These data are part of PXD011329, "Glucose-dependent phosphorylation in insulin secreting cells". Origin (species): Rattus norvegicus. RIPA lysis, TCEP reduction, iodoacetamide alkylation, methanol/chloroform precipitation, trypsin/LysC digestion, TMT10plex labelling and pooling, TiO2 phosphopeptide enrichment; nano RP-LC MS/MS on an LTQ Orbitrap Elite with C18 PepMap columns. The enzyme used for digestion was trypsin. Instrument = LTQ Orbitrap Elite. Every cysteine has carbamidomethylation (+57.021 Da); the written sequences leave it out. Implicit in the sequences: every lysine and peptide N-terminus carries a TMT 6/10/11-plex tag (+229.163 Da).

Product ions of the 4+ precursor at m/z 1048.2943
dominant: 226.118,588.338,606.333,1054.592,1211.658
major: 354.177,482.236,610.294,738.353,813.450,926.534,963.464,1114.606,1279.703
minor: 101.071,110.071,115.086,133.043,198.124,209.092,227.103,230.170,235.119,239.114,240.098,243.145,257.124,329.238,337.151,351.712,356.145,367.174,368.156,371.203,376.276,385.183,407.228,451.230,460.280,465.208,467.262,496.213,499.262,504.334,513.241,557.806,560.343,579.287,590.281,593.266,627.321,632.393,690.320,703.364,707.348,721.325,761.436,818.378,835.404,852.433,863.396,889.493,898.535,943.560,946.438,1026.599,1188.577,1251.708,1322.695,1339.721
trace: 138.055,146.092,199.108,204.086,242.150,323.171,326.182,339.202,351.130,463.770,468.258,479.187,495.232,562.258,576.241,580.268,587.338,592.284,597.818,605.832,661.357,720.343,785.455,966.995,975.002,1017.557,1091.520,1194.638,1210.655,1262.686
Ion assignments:
m/z 376.276: y1
m/z 504.334: y2
m/z 632.393: y3
m/z 761.436: y4
m/z 889.493: y5
m/z 1017.557: y6
m/z 1114.606: y7
m/z 557.806: y7²⁺
m/z 1211.658: y8
m/z 606.333: y8²⁺
m/z 1339.721: y9
m/z 975.002: y14²⁺
m/z 329.238: b1
m/z 460.280: b2
m/z 588.338: b3
m/z 813.450: b5
m/z 926.534: b6
m/z 1054.592: b7
m/z 1279.703: b9
m/z 1194.638: y8-NH3
m/z 597.818: y8-NH3²⁺
m/z 1322.695: y9-NH3
m/z 661.357: y9-H2O²⁺
m/z 1262.686: b9-NH3
m/z 560.343: a3
m/z 785.455: a5
m/z 898.535: a6
m/z 1026.599: a7
m/z 1251.708: a9
m/z 198.124: int QP-CO
m/z 226.118: int QP
m/z 242.150: int QL
m/z 257.124: int QQ
m/z 323.171: int PQP
m/z 339.202: int PQL
m/z 354.177: int QPQ
m/z 385.183: int QQQ
m/z 451.230: int QPQP
m/z 467.262: int QPQL
m/z 482.236: int QPQQ
m/z 513.241: int QQQQ
m/z 579.287: int PQPQQ
m/z 610.294: int PQQQQ
m/z 707.348: int PQPQQQ
m/z 738.353: int PQQQQQ
m/z 101.071: Q immonium
m/z 230.170: intact tag
Potential peptides:
1. VMQPQLQPQPQQQQQPQPQQQQQPPQQEQQK, 0.99
Chemical formula: C173[13C]8H291N53[15N]2O57S
Backbone bonds with an ion: 17 of 30
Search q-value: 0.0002
Protein match: Exonuclease 3'-5' domain-containing protein 2 (Exd2, B2GUW4)
Position in protein: 38-68
Species: Rattus norvegicus
Measured neutral mass: 4189.148 Da